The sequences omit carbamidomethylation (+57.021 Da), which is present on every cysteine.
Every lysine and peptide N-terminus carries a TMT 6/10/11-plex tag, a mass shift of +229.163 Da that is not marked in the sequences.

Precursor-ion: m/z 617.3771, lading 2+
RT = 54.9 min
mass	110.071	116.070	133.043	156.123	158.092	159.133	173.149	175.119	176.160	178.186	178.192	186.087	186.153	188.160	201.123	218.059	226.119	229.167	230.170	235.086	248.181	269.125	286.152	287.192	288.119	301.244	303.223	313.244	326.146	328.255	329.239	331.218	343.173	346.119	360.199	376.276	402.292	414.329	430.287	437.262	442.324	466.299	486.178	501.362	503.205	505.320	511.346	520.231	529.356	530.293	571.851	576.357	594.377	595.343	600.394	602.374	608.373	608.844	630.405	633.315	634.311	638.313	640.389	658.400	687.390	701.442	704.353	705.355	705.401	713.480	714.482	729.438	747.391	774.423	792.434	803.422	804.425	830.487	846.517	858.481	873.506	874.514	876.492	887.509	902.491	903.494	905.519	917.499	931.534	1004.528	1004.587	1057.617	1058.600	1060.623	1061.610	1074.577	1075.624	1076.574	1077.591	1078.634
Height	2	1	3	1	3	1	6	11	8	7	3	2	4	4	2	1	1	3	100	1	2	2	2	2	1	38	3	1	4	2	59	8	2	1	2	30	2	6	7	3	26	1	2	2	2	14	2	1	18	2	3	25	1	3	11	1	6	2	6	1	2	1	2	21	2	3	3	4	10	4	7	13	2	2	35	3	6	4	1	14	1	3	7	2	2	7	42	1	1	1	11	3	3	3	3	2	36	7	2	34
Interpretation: VISEAEK
Reliability: 0.99
Alternative assignments: -
Formula: C49[13C]8H98N10[15N]2O17
Monoisotopic mass: 1232.7382 Da
Precursor mass error: +1.2 ppm
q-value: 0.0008
From protein: 3-hydroxyisobutyryl-CoA hydrolase, mitochondrial (HIBCH, Q6NVY1)
Organism: Homo sapiens
Measured neutral mass: 1232.740 Da
Residues the ladder does not order: none
Explained peaks:
201.123 → internal IS
230.170 → whole tag
288.119 → internal SEA
301.244 → a1
329.239 → b1
376.276 → y1
414.329 → a2
442.324 → b2
501.362 → a3
505.320 → y2
511.346 → b3-H2O
529.356 → b3
576.357 → y3
608.373 → parent-H2O++
630.405 → a4
640.389 → b4-H2O
658.400 → b4
687.390 → y4-H2O
701.442 → a5
705.401 → y4
729.438 → b5
774.423 → y5-H2O
792.434 → y5
830.487 → a6
858.481 → b6
887.509 → y6-H2O
905.519 → y6
Further peaks fit a co-eluting peptide: TVVALCGQR (2+), giving y1 175.119, y3 360.199, b2 430.287, y4 520.231, b4 600.394, y5 633.315, y6 704.353, b5 713.480, y7 803.422, b6 873.506, y8 902.491

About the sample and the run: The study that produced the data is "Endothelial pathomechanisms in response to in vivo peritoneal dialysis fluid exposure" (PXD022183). This one is from Homo sapiens. The peptides result from digestion with trypsin. The instrument was Q Exactive, and the fragmentation method was HCD.